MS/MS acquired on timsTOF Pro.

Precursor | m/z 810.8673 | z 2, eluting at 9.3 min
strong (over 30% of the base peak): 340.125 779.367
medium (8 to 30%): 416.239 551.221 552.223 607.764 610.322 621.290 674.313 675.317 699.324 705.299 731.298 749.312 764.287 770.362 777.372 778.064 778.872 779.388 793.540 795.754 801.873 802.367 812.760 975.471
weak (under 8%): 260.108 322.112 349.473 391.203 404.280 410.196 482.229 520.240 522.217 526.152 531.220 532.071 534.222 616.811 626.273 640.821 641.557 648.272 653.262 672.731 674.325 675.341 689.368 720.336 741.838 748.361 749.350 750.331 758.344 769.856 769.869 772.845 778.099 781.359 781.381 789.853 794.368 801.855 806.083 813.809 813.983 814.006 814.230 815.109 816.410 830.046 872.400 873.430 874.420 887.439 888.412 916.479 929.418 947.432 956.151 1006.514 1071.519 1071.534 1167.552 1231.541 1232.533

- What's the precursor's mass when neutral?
  It comes to 1619.720 Da, via (m/z − 1.00728) × 2.

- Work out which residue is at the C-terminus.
  Lysine (K)

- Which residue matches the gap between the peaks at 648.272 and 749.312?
  Between the peaks lies a gap of 101.040, matching threonine (T), for which the residue mass is 101.048.

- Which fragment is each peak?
  y3 +PM(+15.99)K 391.20, y4 +E 520.24, y6 +PG 674.31, b3 +HSD 340.13, b5 +PN 551.22, b6 +P 648.27, b7 +T 749.31, b9 +PT 947.43, y6-CH4SO 610.32, y7-NH3 758.34, y10-CH4SO 1006.51, y11-NH3 1167.55, b3-H2O 322.11, b7-H2O 731.30, b9-H2O 929.42, precursor-CH4SO²⁺ 778.87, precursor-H2O²⁺ 801.87, precursor-NH3²⁺ 802.37

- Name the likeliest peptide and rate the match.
  HSDPNPTPTPGEPM(+15.99)K - 95%

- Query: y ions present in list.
  y3, y4 and y6.

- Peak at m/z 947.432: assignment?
  m/z 947.432 is b9: the first 9 residues (HSDPNPTPT), charge 1+.

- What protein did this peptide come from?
  Oil body-associated protein 2C (LOC101492455, A0A1S2XCR9, Cicer arietinum), residues 15 to 29.